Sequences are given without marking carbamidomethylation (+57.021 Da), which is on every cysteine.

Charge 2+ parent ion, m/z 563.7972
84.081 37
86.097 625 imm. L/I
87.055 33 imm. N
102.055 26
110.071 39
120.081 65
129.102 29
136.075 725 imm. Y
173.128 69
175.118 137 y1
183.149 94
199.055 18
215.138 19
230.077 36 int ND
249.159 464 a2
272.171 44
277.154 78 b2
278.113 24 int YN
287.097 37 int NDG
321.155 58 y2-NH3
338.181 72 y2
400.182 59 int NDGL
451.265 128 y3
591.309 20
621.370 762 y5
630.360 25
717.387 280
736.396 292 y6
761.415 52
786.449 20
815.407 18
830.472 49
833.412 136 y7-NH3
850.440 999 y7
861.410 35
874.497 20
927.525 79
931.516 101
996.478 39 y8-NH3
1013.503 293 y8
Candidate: LYNDGLIYR
Estimated confidence: 0.99
Other possibilities: none
Mods: none
Chemical formula: C52H79N13O15
Mass error: -1.8 ppm
Backbone bonds with an ion: 7 of 8
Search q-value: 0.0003
Taxon: Schistosoma mansoni
Precursor neutral mass: 1125.580 Da
Apparently also in the isolation window: VPGLGLSTVER, 2+, precursor 564.32. Ions: 591.309 -> y5, 761.415 -> y7, 874.497 -> y8, 931.516 -> y9

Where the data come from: The sample is from Schistosoma mansoni. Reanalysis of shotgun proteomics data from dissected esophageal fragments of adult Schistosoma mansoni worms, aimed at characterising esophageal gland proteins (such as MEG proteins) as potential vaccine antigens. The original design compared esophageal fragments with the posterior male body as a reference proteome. For digestion, trypsin was used. MS used: Q Exactive HF.